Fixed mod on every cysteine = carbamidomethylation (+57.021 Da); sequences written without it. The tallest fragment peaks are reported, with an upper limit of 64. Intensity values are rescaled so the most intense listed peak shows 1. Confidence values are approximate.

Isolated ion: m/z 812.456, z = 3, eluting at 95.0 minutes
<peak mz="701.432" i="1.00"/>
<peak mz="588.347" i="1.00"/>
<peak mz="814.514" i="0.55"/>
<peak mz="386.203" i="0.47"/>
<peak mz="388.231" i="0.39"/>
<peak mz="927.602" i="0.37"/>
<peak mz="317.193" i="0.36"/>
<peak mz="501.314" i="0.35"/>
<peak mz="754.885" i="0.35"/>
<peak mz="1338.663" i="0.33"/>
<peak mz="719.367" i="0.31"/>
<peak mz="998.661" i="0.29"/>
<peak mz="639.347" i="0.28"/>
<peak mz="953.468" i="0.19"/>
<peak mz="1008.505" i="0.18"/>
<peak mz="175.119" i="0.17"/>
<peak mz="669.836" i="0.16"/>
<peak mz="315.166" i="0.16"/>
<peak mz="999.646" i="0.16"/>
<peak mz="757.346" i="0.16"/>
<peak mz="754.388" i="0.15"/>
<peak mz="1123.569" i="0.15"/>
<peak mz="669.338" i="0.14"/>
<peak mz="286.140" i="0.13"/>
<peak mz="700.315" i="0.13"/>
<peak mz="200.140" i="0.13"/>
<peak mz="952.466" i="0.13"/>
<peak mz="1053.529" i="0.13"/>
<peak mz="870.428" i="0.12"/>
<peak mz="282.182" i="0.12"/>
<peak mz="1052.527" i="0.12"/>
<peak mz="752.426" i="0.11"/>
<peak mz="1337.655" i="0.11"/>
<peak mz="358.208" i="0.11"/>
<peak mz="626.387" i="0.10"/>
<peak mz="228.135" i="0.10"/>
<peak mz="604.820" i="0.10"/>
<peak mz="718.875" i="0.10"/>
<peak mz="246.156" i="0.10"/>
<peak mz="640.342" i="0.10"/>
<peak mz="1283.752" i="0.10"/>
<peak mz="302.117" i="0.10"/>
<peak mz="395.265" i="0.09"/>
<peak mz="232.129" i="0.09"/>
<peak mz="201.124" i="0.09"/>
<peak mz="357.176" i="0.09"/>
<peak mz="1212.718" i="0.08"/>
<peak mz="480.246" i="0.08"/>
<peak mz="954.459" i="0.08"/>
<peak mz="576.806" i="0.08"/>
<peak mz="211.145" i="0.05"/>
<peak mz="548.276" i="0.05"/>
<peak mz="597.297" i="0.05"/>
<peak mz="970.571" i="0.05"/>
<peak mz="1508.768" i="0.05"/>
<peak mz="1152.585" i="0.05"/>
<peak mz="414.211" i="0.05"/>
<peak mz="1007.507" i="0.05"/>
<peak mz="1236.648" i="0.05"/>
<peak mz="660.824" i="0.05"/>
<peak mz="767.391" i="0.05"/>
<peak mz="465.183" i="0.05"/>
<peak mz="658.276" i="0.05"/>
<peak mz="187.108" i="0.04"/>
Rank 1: LSNAPGVLN[+0.9840]DAVADVALLLSLAAAR 0.95
Molecular formula: C107H183N29O35
Intensity explained: 57%
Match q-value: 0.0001
Protein match: Glyoxylate reductase/hydroxypyruvate reductase (PSYICH_LOCUS36, A0A9P0CG54)
Protein positions: 94-118
Precursor neutral mass: 2434.346 Da
Residues whose order the peaks leave open: L1-S2, P5-V7, N9-A11, V15-A16
Ion assignments: 175.119 (y1), 246.156 (y2), 317.193 (y3), 388.231 (y4), 501.314 (y5), 588.347 (y6), 701.432 (y7), 814.514 (y8), 927.602 (y9), 1212.718 (y12), 201.124 (b2), 315.166 (b3), 386.203 (b4), 639.347 (b7), 752.426 (b8), 1053.529 (b11), 1152.585 (b12), 1338.663 (b14), 1508.768 (b16), 358.208 (a4), 286.140 (int(DAV)), 357.176 (int(DAVA))

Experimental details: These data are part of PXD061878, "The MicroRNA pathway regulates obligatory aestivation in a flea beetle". Organism of origin: Psylliodes chrysocephalus. Recorded for this sample: material: whole body, adult females (pool of 4). The protease used was trypsin. Acquired on Q Exactive with HCD.